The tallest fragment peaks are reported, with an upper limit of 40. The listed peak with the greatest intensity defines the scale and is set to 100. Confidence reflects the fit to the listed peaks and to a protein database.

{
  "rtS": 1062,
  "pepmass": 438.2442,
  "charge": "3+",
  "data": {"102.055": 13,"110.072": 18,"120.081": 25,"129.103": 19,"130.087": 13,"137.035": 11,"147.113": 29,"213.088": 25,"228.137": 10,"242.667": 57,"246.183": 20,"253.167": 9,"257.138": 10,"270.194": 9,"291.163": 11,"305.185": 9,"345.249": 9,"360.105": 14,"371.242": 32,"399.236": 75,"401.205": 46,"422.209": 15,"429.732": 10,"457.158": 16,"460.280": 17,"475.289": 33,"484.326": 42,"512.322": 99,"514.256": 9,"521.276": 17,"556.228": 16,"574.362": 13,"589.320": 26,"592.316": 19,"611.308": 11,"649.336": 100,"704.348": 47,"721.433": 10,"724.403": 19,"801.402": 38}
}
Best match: LREIPDEDVVK - 99%
Mods: none
Calculated monoisotopic mass: 1311.7034 Da
Intensity explained: 62%
Bonds covered: 9 of 10
From protein: Methyl-coenzyme M reductase subunit gamma (mcrG, Q6LWZ6)
Residues the ladder does not order: L1-R2
Labelled peaks: 102.055 [E immonium] | 129.103 [y1-H2O] | 130.087 [y1-NH3] | 147.113 [y1] | 213.088 [internal-PD] | 246.183 [y2] | 253.167 [b2-NH3] | 270.194 [b2] | 345.249 [y3] | 360.105 [internal-DED] | 371.242 [a3] | 399.236 [b3] | 401.205 [y7++] | 457.158 [internal-PDED] | 460.280 [y4] | 484.326 [a4] | 512.322 [b4] | 556.228 [internal-PDEDV] | 589.320 [y5] | 704.348 [y6] | 724.403 [b6] | 801.402 [y7]
Probable co-eluting peptide: GGLGAVMGSK/2 at m/z 438.74, with 228.137 [b3] | 422.209 [y4] | 521.276 [y5] | 592.316 [y6] | 649.336 [y7]

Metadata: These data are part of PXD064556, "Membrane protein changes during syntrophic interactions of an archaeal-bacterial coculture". The study covers Nitratidesulfovibrio vulgaris str. Hildenborough and Methanococcus maripaludis S2. Experimental condition: material: whole cells; medium: CCMA medium, anaerobic, 37 °C; time: stationary phase. Enzyme: trypsin. Instrument: Orbitrap Exploris 480 (fragmentation by HCD).